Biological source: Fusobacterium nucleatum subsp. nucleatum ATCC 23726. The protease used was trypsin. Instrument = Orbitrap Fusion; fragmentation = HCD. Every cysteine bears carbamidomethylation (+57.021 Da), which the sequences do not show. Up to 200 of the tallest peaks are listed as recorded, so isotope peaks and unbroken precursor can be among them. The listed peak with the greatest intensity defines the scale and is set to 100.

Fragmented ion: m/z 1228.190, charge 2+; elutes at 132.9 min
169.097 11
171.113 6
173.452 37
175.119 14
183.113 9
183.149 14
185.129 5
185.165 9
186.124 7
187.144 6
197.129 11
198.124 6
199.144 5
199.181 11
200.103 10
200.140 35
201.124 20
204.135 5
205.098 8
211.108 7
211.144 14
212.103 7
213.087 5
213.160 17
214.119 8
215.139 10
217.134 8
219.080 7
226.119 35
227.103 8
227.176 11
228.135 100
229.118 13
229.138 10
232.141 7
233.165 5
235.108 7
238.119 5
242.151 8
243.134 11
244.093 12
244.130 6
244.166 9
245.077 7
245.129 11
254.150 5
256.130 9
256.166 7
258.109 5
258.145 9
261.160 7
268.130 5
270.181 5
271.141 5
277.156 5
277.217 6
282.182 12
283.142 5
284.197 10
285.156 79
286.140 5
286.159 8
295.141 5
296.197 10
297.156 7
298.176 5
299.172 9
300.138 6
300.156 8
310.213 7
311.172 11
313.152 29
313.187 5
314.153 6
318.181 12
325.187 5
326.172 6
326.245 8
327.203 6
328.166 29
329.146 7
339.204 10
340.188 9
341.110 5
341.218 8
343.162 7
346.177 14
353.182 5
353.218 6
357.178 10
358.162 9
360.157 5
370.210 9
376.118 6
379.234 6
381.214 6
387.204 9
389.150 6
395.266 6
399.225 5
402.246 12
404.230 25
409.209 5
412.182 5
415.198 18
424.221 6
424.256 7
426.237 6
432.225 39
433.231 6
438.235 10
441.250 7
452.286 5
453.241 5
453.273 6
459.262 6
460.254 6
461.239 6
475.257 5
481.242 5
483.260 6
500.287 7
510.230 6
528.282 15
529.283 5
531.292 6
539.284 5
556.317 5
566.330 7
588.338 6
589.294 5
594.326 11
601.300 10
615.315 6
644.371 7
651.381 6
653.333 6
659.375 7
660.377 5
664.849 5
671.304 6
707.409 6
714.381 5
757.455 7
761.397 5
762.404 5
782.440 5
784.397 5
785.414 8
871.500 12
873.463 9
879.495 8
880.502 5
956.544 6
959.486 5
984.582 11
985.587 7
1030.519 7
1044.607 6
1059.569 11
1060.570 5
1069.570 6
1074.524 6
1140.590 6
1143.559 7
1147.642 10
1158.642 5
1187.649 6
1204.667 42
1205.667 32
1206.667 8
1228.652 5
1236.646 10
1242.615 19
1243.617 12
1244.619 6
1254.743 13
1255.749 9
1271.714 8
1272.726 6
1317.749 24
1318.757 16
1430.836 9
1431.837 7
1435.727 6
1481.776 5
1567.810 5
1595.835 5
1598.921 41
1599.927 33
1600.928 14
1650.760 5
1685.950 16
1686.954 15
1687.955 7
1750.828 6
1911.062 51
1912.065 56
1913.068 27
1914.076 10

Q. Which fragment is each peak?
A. 175.119 y1, 200.140 a2, 211.108 b2-NH3, 228.135 b2, 229.138 b2 iso1, 238.119 int(SPA-H2O), 256.130 int(SPA), 268.130 b3-NH3, 282.182 int(PAL), 284.197 int(LLG), 285.156 b3, 286.159 b3 iso1, 295.141 int(PQS-H2O), 313.152 int(PQS), 314.153 int(PQS) iso1, 318.181 int(IGF), 339.204 int(IPQ), 341.218 int(LNI), 357.178 int(LEN), 395.266 int(PALL), 402.246 y3, 404.230 a4, 415.198 b4-NH3, 426.237 int(IPQS), 432.225 b4, 433.231 b4 iso1, 452.286 int(PALLG), 481.242 int(PQSPA), 528.282 b5-NH3, 529.283 b5-NH3 iso1, 531.292 y4, 594.326 int(PQSPAL), 644.371 y5, 659.375 y11²⁺, 707.409 y12-NH3²⁺, 757.455 y6, 871.500 y7, 984.582 y8, 985.587 y8 iso1, 1147.642 y9, 1187.649 y10-NH3, 1204.667 y10, 1205.667 y10 iso1, 1206.667 y10 iso2, 1317.749 y11, 1318.757 y11 iso1, 1430.836 y12, 1431.837 y12 iso1, 1598.921 y14, 1599.927 y14 iso1, 1600.928 y14 iso2, 1685.950 y15, 1686.954 y15 iso1, 1687.955 y15 iso2, 1911.062 y17, 1912.065 y17 iso1, 1913.068 y17 iso2, 1914.076 y17 iso3

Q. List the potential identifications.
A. NIGFIPQSPALLGYLNILENIR (99%)

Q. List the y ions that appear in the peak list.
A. y1, y3, y4, y5, y6, y7, y8, y9, y10, y11, y12, y14, y15 and y17.